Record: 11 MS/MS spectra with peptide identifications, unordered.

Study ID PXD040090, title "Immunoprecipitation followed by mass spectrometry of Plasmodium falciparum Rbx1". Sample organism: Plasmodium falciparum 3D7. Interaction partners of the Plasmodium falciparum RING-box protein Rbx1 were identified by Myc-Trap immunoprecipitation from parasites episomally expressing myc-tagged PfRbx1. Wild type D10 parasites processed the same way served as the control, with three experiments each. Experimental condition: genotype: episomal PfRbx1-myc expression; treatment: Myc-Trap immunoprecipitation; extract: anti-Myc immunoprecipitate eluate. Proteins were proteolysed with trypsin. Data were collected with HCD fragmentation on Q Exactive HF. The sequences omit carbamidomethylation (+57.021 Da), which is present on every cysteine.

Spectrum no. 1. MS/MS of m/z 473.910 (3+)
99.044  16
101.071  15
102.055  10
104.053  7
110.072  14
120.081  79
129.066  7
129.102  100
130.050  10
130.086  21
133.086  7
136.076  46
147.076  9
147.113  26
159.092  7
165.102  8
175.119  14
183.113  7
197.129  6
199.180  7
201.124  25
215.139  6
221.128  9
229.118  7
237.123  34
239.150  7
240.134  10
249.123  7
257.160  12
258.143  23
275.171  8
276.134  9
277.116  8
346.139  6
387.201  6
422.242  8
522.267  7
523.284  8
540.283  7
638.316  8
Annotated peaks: {"Imm-Q": 101.071, "Imm-E": 102.055, "Imm-F": 120.081, "y1-H2O": 129.102, "y1-NH3": 130.086, "Imm-Y": 136.076, "y1": 147.113, "internal LD-CO": 201.124, "internal TF-CO": 221.128, "internal LD": 229.118, "a2": 237.123, "internal TF": 249.123, "y2-H2O": 257.160, "y2-NH3": 258.143, "y2": 275.171, "internal FQ": 276.134, "internal FE": 277.116, "y3": 422.242, "b4-H2O": 522.267, "y4": 523.284, "b4": 540.283, "y5": 638.316}
Leading candidate: TYKFELDTFQK 0.99
Chemical formula: C67H98N14O20; Intensity explained: 75%; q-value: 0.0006

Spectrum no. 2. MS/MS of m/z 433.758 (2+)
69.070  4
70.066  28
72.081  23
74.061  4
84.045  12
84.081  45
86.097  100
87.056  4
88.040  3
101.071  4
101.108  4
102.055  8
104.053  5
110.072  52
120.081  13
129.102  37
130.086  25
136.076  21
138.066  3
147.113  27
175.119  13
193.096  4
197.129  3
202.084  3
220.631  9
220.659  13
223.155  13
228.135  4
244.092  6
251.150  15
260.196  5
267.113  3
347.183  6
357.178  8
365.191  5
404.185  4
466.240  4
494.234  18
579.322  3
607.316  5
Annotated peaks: {"Imm-E-H2O": 84.045, "Imm-K-NH3": 84.081, "Imm-L/I": 86.097, "Imm-N": 87.056, "Imm-K": 101.108, "Imm-E": 102.055, "Imm-H": 110.072, "y1-H2O": 129.102, "y1-NH3": 130.086, "y1": 147.113, "a2": 223.155, "internal LN": 228.135, "internal NE": 244.092, "b2": 251.150, "y2": 260.196, "b3-H2O": 347.183, "internal LNE": 357.178, "b3": 365.191, "a4": 466.240, "b4": 494.234, "a5": 579.322, "b5": 607.316}
Leading candidate: HLNEIIK 0.95
Chemical formula: C39H67N11O11; Intensity explained: 72%; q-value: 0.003

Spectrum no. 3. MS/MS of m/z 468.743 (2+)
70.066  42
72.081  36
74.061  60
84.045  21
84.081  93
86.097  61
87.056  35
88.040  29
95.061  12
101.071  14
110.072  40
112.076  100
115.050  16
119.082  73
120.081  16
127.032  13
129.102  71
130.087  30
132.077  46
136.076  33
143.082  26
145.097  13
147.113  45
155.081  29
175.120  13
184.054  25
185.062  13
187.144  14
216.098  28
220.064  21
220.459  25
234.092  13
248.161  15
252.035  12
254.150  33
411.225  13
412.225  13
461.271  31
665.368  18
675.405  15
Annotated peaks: {"Imm-V": 72.081, "a1": 74.061, "Imm-K-NH3": 84.081, "Imm-L/I": 86.097, "Imm-N": 87.056, "y1-H2O": 129.102, "y1-NH3": 130.087, "y1": 147.113, "a2": 234.092, "y4": 461.271, "y6": 675.405}
Leading candidate: TCTITNVK 0.90
Chemical formula: C38H69N11O14S; Intensity explained: 39%; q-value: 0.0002

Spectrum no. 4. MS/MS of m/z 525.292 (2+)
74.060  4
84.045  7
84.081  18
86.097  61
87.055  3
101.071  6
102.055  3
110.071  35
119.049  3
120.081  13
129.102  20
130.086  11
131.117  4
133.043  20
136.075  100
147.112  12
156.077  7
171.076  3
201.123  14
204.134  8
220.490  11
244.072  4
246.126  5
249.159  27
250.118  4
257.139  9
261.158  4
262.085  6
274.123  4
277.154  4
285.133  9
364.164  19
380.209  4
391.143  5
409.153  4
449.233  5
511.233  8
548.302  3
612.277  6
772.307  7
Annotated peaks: {"Imm-T": 74.060, "Imm-Q-NH3": 84.045, "Imm-K-NH3": 84.081, "Imm-L/I": 86.097, "Imm-Q": 101.071, "Imm-H": 110.071, "Imm-F": 120.081, "y1-H2O": 129.102, "y1-NH3": 130.086, "Imm-Y": 136.075, "y1": 147.112, "internal LY-CO": 249.159, "a2": 257.139, "internal FL": 261.158, "internal LY": 277.154, "b2": 285.133, "b3-H2O": 380.209}
Leading candidate: HFLYTQIK 0.90
Chemical formula: C51H76N12O12; Intensity explained: 69%; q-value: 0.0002

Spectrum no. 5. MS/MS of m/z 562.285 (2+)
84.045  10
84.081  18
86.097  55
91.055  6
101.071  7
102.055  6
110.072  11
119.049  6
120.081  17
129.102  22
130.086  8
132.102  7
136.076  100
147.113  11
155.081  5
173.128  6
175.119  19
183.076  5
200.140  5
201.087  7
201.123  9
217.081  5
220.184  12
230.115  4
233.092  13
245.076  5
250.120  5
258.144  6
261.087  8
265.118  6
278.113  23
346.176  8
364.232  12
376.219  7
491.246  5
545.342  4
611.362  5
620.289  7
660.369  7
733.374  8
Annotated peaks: {"Imm-E-H2O": 84.045, "Imm-K-NH3": 84.081, "Imm-L/I": 86.097, "Imm-Q": 101.071, "Imm-E": 102.055, "y1-H2O": 129.102, "y1-NH3": 130.086, "Imm-Y": 136.076, "y1": 147.113, "internal DT": 217.081, "internal TQ": 230.115, "internal ED": 245.076, "a2": 250.120, "y2-NH3": 258.144, "b2-NH3": 261.087, "b2": 278.113, "y3": 376.219, "y4": 491.246, "y5": 620.289, "y6": 733.374}
Leading candidate: YNILEDTQK 0.99
Chemical formula: C49H78N12O18; Intensity explained: 65%; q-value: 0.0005

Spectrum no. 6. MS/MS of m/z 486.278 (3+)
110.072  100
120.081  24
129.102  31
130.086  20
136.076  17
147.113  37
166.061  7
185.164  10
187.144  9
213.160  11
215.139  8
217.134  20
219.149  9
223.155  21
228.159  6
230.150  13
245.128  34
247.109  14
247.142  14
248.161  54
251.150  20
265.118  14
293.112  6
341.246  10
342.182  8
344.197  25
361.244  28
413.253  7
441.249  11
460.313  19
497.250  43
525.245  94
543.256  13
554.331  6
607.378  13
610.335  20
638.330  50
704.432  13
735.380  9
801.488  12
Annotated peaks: {"Imm-H": 110.072, "Imm-F": 120.081, "y1-H2O": 129.102, "y1-NH3": 130.086, "Imm-Y": 136.076, "y1": 147.113, "internal VL-CO": 185.164, "internal LT-CO": 187.144, "internal VL": 213.160, "internal LT": 215.139, "internal PF-CO": 217.134, "internal FV-CO": 219.149, "internal IH-CO": 223.155, "y2-H2O": 230.150, "internal PF": 245.128, "internal FV": 247.142, "y2": 248.161, "internal IH": 251.150, "a2": 265.118, "b2": 293.112, "internal PPF": 342.182, "internal PFV": 344.197, "y3": 361.244, "internal PPFV": 441.249, "y4": 460.313, "b4-H2O": 525.245, "b4": 543.256, "internal PPFVL": 554.331, "y5": 607.378, "b5-H2O": 638.330, "y6": 704.432, "b6-H2O": 735.380, "y7": 801.488}
Leading candidate: EYIHIPPFVLTK 0.99
Chemical formula: C72H109N15O17; Intensity explained: 88%; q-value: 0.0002

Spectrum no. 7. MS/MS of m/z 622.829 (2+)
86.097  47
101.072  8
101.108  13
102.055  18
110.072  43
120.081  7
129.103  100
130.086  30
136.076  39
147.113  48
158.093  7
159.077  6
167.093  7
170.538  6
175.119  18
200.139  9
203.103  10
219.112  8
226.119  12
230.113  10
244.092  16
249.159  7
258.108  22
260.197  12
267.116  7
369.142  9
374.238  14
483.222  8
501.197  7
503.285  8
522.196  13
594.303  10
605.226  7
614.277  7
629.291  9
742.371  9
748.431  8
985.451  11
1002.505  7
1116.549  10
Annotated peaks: {"Imm-L/I": 86.097, "Imm-Q": 101.072, "a1": 101.108, "Imm-E": 102.055, "y1-H2O": 129.103, "y1-NH3": 130.086, "y1": 147.113, "b2-NH3": 226.119, "y2": 260.197, "y3": 374.238, "b4-H2O": 483.222, "y4": 503.285, "b5": 629.291, "b6": 742.371, "b8": 985.451, "y8": 1002.505, "y9": 1116.549}
Leading candidate: KNEEQIENIK 0.99
Chemical formula: C52H89N15O20; Intensity explained: 56%; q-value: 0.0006

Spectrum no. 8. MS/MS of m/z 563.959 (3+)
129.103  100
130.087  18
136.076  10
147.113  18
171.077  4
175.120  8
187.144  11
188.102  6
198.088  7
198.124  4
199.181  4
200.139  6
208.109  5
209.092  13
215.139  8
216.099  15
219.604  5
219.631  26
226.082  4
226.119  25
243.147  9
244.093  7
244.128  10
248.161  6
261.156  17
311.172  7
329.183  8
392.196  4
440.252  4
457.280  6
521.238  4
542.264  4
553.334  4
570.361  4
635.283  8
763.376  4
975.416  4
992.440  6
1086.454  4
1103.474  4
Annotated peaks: {"y1-H2O": 129.103, "y1-NH3": 130.087, "y1": 147.113, "b2-NH3": 226.119, "b2": 243.147, "y2-NH3": 244.128, "y2": 261.156, "internal NTL-H2O": 311.172, "internal NTL": 329.183, "y3": 392.196, "b4-NH3": 440.252, "b4": 457.280, "y4": 521.238, "b5-NH3": 553.334, "b5": 570.361, "y5": 635.283, "y6": 763.376, "y8-NH3": 975.416, "y8": 992.440, "y9-NH3": 1103.474}
Leading candidate: KNTLLQNDKNEMNK 0.99
Chemical formula: C69H120N22O25S; Intensity explained: 63%; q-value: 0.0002

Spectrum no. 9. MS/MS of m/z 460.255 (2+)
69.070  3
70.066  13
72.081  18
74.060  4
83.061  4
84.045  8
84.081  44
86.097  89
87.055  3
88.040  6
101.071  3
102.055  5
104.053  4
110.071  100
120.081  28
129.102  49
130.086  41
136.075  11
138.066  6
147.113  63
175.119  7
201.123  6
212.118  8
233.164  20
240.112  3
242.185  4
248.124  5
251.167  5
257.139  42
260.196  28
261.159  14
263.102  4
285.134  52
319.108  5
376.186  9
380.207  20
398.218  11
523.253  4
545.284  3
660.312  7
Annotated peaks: {"Imm-K-NH3": 84.081, "Imm-L/I": 86.097, "Imm-D": 88.040, "Imm-H": 110.071, "Imm-F": 120.081, "y1-H2O": 129.102, "y1-NH3": 130.086, "y1": 147.113, "internal FI-CO": 233.164, "y2-H2O": 242.185, "a2": 257.139, "y2": 260.196, "internal FI": 261.159, "internal FD": 263.102, "b2": 285.134, "internal IFD": 376.186, "b3-H2O": 380.207, "b3": 398.218, "internal FIFD": 523.253, "b4": 545.284, "b5": 660.312}
Leading candidate: HFIFDIK 0.99
Chemical formula: C46H66N10O10; Intensity explained: 84%; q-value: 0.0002

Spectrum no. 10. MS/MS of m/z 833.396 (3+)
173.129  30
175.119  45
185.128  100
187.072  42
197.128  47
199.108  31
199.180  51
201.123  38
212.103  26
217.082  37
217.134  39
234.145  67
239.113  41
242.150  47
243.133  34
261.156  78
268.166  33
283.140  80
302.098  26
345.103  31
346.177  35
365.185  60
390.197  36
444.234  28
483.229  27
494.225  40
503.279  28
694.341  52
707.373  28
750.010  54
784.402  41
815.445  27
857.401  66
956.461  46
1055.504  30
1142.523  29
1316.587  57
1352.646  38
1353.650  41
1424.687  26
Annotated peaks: {"b2": 185.128, "y2": 234.145, "b3": 242.150, "internal GED": 302.098, "internal TPF": 346.177, "y3": 365.185, "y4": 494.225, "y6": 694.341, "y7": 857.401, "y8": 956.461, "y19-H2O 2+": 1055.504, "y12": 1316.587}
Leading candidate: ALGEDTPFTHISGSEVYSLEMSK 0.90
Chemical formula: C109H168N26O39S; Intensity explained: 36%; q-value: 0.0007

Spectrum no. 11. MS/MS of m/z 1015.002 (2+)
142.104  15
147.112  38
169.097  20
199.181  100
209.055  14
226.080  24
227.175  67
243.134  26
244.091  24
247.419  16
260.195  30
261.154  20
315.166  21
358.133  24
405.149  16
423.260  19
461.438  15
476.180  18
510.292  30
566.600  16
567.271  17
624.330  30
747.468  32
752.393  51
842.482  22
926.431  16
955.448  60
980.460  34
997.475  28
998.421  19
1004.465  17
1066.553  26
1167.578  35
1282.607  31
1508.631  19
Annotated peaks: {"y1": 147.112, "a2": 199.181, "internal EN-H2O": 226.080, "b2": 227.175, "internal LE": 243.134, "internal EN": 244.091, "y2": 260.195, "internal SNI": 315.166, "internal ENN": 358.133, "y3": 423.260, "y4": 510.292, "b5-NH3": 567.271, "y5": 624.330, "y6": 752.393, "y9": 1066.553, "y10": 1167.578, "y11": 1282.607}
Leading candidate: ILENNYDTSNIQNSYIK 0.99
Chemical formula: C88H137N23O32; Intensity explained: 60%; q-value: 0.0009